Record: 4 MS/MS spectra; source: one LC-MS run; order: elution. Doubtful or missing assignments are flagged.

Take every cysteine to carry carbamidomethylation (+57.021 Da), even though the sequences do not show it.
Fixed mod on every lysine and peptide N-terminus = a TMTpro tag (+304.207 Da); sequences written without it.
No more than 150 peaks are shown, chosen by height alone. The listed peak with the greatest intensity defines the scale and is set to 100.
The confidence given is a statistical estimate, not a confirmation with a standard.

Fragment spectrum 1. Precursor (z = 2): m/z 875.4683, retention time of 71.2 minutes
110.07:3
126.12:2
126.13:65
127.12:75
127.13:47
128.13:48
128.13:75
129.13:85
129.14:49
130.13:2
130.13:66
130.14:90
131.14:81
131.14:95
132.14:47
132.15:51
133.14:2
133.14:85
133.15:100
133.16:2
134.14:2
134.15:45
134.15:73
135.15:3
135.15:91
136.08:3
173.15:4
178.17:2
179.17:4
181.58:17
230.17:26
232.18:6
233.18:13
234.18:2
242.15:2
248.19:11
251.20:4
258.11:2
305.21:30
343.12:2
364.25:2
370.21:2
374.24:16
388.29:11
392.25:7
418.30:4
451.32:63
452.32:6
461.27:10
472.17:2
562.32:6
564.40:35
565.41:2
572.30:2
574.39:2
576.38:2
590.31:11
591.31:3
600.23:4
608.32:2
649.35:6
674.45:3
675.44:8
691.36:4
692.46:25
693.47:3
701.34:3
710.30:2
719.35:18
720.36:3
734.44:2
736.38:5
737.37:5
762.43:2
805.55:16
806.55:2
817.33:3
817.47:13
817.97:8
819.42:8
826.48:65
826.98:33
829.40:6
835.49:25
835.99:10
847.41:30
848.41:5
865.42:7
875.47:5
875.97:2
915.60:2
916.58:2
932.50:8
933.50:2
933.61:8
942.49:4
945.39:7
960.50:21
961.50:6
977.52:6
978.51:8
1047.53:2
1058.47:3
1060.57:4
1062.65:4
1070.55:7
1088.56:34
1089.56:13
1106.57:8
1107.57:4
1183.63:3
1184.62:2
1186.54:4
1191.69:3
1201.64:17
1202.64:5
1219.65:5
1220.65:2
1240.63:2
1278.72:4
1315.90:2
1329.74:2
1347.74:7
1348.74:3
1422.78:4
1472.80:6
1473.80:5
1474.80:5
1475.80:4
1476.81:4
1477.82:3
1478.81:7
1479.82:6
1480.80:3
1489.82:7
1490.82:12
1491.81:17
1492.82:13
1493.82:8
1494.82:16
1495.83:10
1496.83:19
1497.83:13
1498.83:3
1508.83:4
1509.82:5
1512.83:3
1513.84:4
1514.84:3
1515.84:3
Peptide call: SS(ph)EEQLQIK (prob. 55%); or S(ph)SEEQLQIK (prob. 45%)
Positional isomers that this scan does not fully resolve.
Source protein: Uncharacterized protein (PF3D7_1228400, Q8I5D4); Location: 177-185; Species: Plasmodium falciparum; Precursor neutral mass: 1748.922 Da
Assignments (best match):
| m/z | ion |
|---|---|
| 451.32 | y1 |
| 564.40 | y2 |
| 692.46 | y3 |
| 805.55 | y4 |
| 933.61 | y5 |
| 1062.65 | y6 |
| 1191.69 | y7 |
| 392.25 | b1 |
| 817.33 | b4 |
| 945.39 | b5 |
| 1058.47 | b6 |
| 1186.54 | b7 |
| 674.45 | y3-H2O |
| 675.44 | y3-NH3 |
| 916.58 | y5-NH3 |
| 461.27 | b2-H3PO4 |
| 590.31 | b3-H3PO4 |
| 719.35 | b4-H3PO4 |
| 847.41 | b5-H3PO4 |
| 960.50 | b6-H3PO4 |
| 1088.56 | b7-H3PO4 |
| 1201.64 | b8-H3PO4 |
| 364.25 | a1 |
| 826.48 | p-H3PO4 2+ |
| 875.47 | p 2+ |
| 242.15 | int QL |
| 258.11 | int EQ |
| 370.21 | int QLQ |
| 305.21 | whole tag |
| 126.12 | tag reporter |
| 126.13 | tag reporter |
| 127.12 | tag reporter |
| 127.13 | tag reporter |
| 128.13 | tag reporter |
| 128.13 | tag reporter |
| 129.13 | tag reporter |
| 129.14 | tag reporter |
| 130.13 | tag reporter |
| 130.13 | tag reporter |
| 130.14 | tag reporter |
| 131.14 | tag reporter |
| 131.14 | tag reporter |
| 132.14 | tag reporter |
| 132.15 | tag reporter |
| 133.14 | tag reporter |
| 133.14 | tag reporter |
| 133.15 | tag reporter |
| 133.16 | tag reporter |
| 134.14 | tag reporter |
| 134.15 | tag reporter |
| 134.15 | tag reporter |
| 135.15 | tag reporter |
| 135.15 | tag reporter |
| 452.32 | y1 13C |
| 565.41 | y2 13C |
| 591.31 | b3-H3PO4 13C |
| 693.47 | y3 13C |
| 720.36 | b4-H3PO4 13C |
| 806.55 | y4 13C |
| 826.98 | p-H3PO4 2+ 13C |
| 848.41 | b5-H3PO4 13C |
| 875.97 | p 2+ 13C |
| 961.50 | b6-H3PO4 13C |
| 1089.56 | b7-H3PO4 13C |
| 1202.64 | b8-H3PO4 13C |

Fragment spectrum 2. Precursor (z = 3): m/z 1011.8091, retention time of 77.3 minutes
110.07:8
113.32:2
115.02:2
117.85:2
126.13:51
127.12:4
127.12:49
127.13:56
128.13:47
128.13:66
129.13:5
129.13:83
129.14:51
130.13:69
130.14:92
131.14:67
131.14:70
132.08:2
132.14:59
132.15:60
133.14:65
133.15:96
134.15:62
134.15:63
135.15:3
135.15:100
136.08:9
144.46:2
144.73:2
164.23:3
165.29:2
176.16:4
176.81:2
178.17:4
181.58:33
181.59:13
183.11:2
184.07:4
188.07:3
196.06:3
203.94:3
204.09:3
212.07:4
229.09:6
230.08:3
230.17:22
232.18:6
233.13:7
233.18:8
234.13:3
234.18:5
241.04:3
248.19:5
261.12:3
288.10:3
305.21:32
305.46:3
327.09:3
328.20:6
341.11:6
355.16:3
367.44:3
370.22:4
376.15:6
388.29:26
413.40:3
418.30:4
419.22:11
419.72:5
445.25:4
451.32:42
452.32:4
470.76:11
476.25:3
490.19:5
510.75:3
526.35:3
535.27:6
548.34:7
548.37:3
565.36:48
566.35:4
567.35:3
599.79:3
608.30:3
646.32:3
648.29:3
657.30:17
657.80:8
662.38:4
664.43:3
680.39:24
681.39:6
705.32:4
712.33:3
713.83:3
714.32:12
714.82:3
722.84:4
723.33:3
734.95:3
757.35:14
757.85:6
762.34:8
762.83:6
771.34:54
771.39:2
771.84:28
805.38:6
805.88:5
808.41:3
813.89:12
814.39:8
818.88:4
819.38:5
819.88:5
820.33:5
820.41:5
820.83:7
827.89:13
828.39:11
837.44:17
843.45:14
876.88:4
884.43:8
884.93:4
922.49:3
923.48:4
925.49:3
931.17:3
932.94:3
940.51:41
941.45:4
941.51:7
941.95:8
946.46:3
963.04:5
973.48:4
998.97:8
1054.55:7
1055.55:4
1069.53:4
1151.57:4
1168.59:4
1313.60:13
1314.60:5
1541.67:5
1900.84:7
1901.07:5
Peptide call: SSRSDYS(ph)EDNNLLNNPYDNK (prob. 99%)
Precursor mass error: +1.5 ppm; Source protein: Uncharacterized protein (PF3D7_1462400, Q8IKL0); Location: 569-588; Species: Plasmodium falciparum; Precursor neutral mass: 3032.405 Da
Assignments:
| m/z | ion |
|---|---|
| 451.32 | y1 |
| 565.36 | y2 |
| 680.39 | y3 |
| 843.45 | y4 |
| 940.51 | y5 |
| 470.76 | y5 2+ |
| 1054.55 | y6 |
| 1168.59 | y7 |
| 837.44 | b5 |
| 419.22 | b5 2+ |
| 820.33 | b11 2+ |
| 876.88 | b12 2+ |
| 548.34 | y2-NH3 |
| 662.38 | y3-H2O |
| 922.49 | y5-H2O |
| 923.48 | y5-NH3 |
| 1151.57 | y7-NH3 |
| 820.41 | b5-NH3 |
| 1069.53 | b7-H3PO4 |
| 535.27 | b7-H3PO4 2+ |
| 599.79 | b8-H3PO4 2+ |
| 1313.60 | b9-H3PO4 |
| 657.30 | b9-H3PO4 2+ |
| 714.32 | b10-H3PO4 2+ |
| 1541.67 | b11-H3PO4 |
| 771.34 | b11-H3PO4 2+ |
| 827.89 | b12-H3PO4 2+ |
| 884.43 | b13-H3PO4 2+ |
| 941.45 | b14-H3PO4 2+ |
| 229.09 | int NN |
| 230.08 | int DN |
| 233.13 | int PY-CO |
| 261.12 | int PY |
| 376.15 | int PYD |
| 490.19 | int NPYD |
| 136.08 | immonium Y |
| 305.21 | whole tag |
| 126.13 | tag reporter |
| 127.12 | tag reporter |
| 127.12 | tag reporter |
| 127.13 | tag reporter |
| 128.13 | tag reporter |
| 128.13 | tag reporter |
| 129.13 | tag reporter |
| 129.13 | tag reporter |
| 129.14 | tag reporter |
| 130.13 | tag reporter |
| 130.14 | tag reporter |
| 131.14 | tag reporter |
| 131.14 | tag reporter |
| 132.14 | tag reporter |
| 132.15 | tag reporter |
| 133.14 | tag reporter |
| 133.15 | tag reporter |
| 134.15 | tag reporter |
| 134.15 | tag reporter |
| 135.15 | tag reporter |
| 135.15 | tag reporter |
| 419.72 | b5 2+ 13C |
| 452.32 | y1 13C |
| 657.80 | b9-H3PO4 2+ 13C |
| 681.39 | y3 13C |
| 714.82 | b10-H3PO4 2+ 13C |
| 771.84 | b11-H3PO4 2+ 13C |
| 820.83 | b11 2+ 13C |
| 828.39 | b12-H3PO4 2+ 13C |
| 884.93 | b13-H3PO4 2+ 13C |
| 941.51 | y5 13C |
| 941.95 | b14-H3PO4 2+ 13C |
| 1055.55 | y6 13C |
| 1314.60 | b9-H3PO4 13C |

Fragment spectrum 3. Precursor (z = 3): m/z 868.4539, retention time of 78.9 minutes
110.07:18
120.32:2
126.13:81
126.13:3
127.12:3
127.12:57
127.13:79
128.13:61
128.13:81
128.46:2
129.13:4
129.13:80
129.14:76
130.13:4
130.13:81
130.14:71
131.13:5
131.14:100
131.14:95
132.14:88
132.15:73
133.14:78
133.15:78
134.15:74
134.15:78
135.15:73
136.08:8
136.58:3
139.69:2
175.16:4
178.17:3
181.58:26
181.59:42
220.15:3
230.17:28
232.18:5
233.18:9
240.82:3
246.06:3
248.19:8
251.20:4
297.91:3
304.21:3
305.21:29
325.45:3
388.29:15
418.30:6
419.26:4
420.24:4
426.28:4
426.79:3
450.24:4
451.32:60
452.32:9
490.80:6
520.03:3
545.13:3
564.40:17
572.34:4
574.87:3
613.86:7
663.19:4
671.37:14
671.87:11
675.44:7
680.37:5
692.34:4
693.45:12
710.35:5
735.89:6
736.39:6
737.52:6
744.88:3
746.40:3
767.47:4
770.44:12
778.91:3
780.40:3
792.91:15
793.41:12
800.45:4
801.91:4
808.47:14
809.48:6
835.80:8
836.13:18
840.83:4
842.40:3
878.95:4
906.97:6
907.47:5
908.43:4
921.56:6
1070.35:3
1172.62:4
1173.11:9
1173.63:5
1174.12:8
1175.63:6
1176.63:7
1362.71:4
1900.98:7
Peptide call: KNEYT(ph)DENIDEIK (prob. 99%)
Precursor mass error: +1.9 ppm; Source protein: Inosine-5'-monophosphate dehydrogenase (PF3D7_0920800, Q8I2U5); Location: 420-432; Species: Plasmodium falciparum; Precursor neutral mass: 2602.340 Da
Assignments:
| m/z | ion |
|---|---|
| 451.32 | y1 |
| 564.40 | y2 |
| 693.45 | y3 |
| 808.47 | y4 |
| 921.56 | y5 |
| 737.52 | b1 |
| 426.28 | b2 2+ |
| 490.80 | b3 2+ |
| 572.34 | b4 2+ |
| 675.44 | y3-H2O |
| 1362.71 | y9-H3PO4 |
| 613.86 | b5-H3PO4 2+ |
| 671.37 | b6-H3PO4 2+ |
| 735.89 | b7-H3PO4 2+ |
| 792.91 | b8-H3PO4 2+ |
| 906.97 | b10-H3PO4 2+ |
| 835.80 | p-H3PO4 3+ |
| 136.08 | immonium Y |
| 305.21 | whole tag |
| 126.13 | tag reporter |
| 126.13 | tag reporter |
| 127.12 | tag reporter |
| 127.12 | tag reporter |
| 127.13 | tag reporter |
| 128.13 | tag reporter |
| 128.13 | tag reporter |
| 129.13 | tag reporter |
| 129.13 | tag reporter |
| 129.14 | tag reporter |
| 130.13 | tag reporter |
| 130.13 | tag reporter |
| 130.14 | tag reporter |
| 131.13 | tag reporter |
| 131.14 | tag reporter |
| 131.14 | tag reporter |
| 132.14 | tag reporter |
| 132.15 | tag reporter |
| 133.14 | tag reporter |
| 133.15 | tag reporter |
| 134.15 | tag reporter |
| 134.15 | tag reporter |
| 135.15 | tag reporter |
| 426.79 | b2 2+ 13C |
| 452.32 | y1 13C |
| 671.87 | b6-H3PO4 2+ 13C |
| 736.39 | b7-H3PO4 2+ 13C |
| 793.41 | b8-H3PO4 2+ 13C |
| 809.48 | y4 13C |
| 836.13 | p-H3PO4 3+ 13C |
| 907.47 | b10-H3PO4 2+ 13C |

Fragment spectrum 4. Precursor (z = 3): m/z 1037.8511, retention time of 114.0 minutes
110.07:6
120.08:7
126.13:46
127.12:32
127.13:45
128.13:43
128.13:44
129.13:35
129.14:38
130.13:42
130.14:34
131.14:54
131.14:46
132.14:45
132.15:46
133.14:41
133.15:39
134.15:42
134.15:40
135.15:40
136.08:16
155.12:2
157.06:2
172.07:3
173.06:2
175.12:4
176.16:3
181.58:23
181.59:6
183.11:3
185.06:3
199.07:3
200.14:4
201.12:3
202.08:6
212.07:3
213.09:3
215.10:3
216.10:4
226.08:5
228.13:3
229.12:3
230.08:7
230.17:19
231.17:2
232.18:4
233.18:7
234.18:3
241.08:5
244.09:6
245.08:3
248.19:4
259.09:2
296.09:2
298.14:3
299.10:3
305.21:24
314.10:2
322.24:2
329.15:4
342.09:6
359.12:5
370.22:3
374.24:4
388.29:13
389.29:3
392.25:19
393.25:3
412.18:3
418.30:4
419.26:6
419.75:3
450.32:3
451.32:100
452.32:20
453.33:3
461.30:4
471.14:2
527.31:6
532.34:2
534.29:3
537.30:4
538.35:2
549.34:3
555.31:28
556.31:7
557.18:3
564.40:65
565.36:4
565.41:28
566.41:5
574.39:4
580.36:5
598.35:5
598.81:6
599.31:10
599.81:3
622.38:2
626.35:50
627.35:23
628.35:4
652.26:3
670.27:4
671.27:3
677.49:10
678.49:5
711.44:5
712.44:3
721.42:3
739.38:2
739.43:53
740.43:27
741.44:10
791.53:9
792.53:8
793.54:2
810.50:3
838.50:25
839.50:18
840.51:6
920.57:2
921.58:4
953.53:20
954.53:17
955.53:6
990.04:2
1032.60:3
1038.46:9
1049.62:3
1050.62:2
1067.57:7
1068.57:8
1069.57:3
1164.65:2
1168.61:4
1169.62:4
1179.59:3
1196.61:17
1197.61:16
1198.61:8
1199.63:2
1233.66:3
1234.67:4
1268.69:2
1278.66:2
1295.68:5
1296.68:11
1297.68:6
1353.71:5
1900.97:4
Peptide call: SYALVDNEVGNSNIS(ph)DEENIIK (prob. 75%); or SYALVDNEVGNS(ph)NISDEENIIK (prob. 25%)
Positional isomers that this scan does not fully resolve.
Source protein: RNA-binding protein, putative (PF3D7_0605100, C6KSP9); Location: 8-29; Species: Plasmodium falciparum; Precursor neutral mass: 3110.531 Da
Assignments (best match):
| m/z | ion |
|---|---|
| 451.32 | y1 |
| 564.40 | y2 |
| 677.49 | y3 |
| 791.53 | y4 |
| 920.57 | y5 |
| 1049.62 | y6 |
| 1164.65 | y7 |
| 392.25 | b1 |
| 555.31 | b2 |
| 626.35 | b3 |
| 739.43 | b4 |
| 838.50 | b5 |
| 953.53 | b6 |
| 1067.57 | b7 |
| 1196.61 | b8 |
| 1295.68 | b9 |
| 1233.66 | y8-H3PO4 |
| 537.30 | b2-H2O |
| 721.42 | b4-H2O |
| 1179.59 | b8-NH3 |
| 1278.66 | b9-NH3 |
| 527.31 | a2 |
| 598.35 | a3 |
| 711.44 | a4 |
| 810.50 | a5 |
| 1168.61 | a8 |
| 172.07 | int GN |
| 200.14 | int NI-CO |
| 201.12 | int EV-CO |
| 202.08 | int NS |
| 215.10 | int VD |
| 216.10 | int NE-CO |
| 226.08 | int NE-H2O |
| 228.13 | int NI |
| 229.12 | int EV |
| 230.08 | int DN |
| 241.08 | int EE-H2O |
| 244.09 | int NE |
| 245.08 | int DE |
| 259.09 | int EE |
| 329.15 | int VDN |
| 359.12 | int DNE |
| 136.08 | immonium Y |
| 305.21 | whole tag |
| 126.13 | tag reporter |
| 127.12 | tag reporter |
| 127.13 | tag reporter |
| 128.13 | tag reporter |
| 128.13 | tag reporter |
| 129.13 | tag reporter |
| 129.14 | tag reporter |
| 130.13 | tag reporter |
| 130.14 | tag reporter |
| 131.14 | tag reporter |
| 131.14 | tag reporter |
| 132.14 | tag reporter |
| 132.15 | tag reporter |
| 133.14 | tag reporter |
| 133.15 | tag reporter |
| 134.15 | tag reporter |
| 134.15 | tag reporter |
| 135.15 | tag reporter |
| 393.25 | b1 13C |
| 452.32 | y1 13C |
| 453.33 | y1 13C2 |
| 556.31 | b2 13C |
| 565.41 | y2 13C |
| 566.41 | y2 13C2 |
| 627.35 | b3 13C |
| 628.35 | b3 13C2 |
| 678.49 | y3 13C |
| 712.44 | a4 13C |
| 740.43 | b4 13C |
| 741.44 | b4 13C2 |
| 792.53 | y4 13C |
| 793.54 | y4 13C2 |
| 839.50 | b5 13C |
| 840.51 | b5 13C2 |
| 954.53 | b6 13C |
| 955.53 | b6 13C2 |
| 1050.62 | y6 13C |
| 1068.57 | b7 13C |
| 1069.57 | b7 13C2 |
| 1169.62 | a8 13C |
| 1197.61 | b8 13C |
| 1198.61 | b8 13C2 |
| 1199.63 | b8 13C3 |
| 1234.67 | y8-H3PO4 13C |

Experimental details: Origin (species): Plasmodium falciparum 3D7. Sample conditions: strain: 3D7; material: schizonts; treatment: compound 2 for 2 h then washout for 15 min; extract: phosphopeptides (SMOAC TiO2 and Fe-NTA), high pH reversed-phase fraction; tmt mix: PKG-GFP control, pkg T695A and pkg T695E lines (rapamycin treated), 3 biological x 2 technical replicates; fraction: 4. Proteolysis was carried out with trypsin. Instrument used: Orbitrap Eclipse. Fragmentation used: HCD.